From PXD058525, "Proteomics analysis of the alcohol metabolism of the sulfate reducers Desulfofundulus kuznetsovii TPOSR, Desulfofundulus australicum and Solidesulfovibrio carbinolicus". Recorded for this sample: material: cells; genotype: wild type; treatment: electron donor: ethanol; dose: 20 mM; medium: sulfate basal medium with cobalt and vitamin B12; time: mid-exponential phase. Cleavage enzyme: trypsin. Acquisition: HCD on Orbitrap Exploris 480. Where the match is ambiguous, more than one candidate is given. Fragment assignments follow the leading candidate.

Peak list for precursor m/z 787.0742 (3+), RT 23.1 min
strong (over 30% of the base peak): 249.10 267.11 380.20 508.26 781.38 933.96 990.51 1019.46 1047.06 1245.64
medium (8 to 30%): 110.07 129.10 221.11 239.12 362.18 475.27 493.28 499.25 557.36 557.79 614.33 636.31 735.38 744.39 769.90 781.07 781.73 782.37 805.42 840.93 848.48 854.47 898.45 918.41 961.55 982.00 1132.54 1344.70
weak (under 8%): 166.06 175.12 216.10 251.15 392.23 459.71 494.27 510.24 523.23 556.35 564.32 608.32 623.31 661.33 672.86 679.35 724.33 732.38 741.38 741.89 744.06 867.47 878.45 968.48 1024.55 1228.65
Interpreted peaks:
  110.07 immonium H
  175.12 y1
  239.12 a2
  249.10 b2-H2O
  251.15 HI internal
  267.11 b2
  362.18 b3-H2O
  380.20 b3
  459.71 y8^2
  475.27 b4-H2O
  493.28 b4
  499.25 b10-H2O^2
  508.26 y4
  510.24 y9^2
  557.79 b11^2
  564.32 b5
  614.33 b12^2
  623.31 y11^2
  661.33 b6-H2O
  672.86 y12^2
  679.35 b6
  724.33 y6
  732.38 b7-H2O
  741.38 y13^2
  769.90 y14^2
  781.07 p-H2O^3
  805.42 y15^2
  840.93 y16^2
  878.45 b9
  898.45 y17^2
  918.41 y8
  933.96 y18^2
  982.00 y19-NH3^2
  990.51 y19^2
  1019.46 y9
  1047.06 y20^2
  1132.54 y10
  1245.64 y11
  1344.70 y12
Best match: EHILADAAGHVLITHGTDTMTR, 99%
Mods: none; Molecular formula: C100H163N31O33S; Bond coverage: 16 of 21; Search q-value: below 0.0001; Observed mass: 2358.201 Da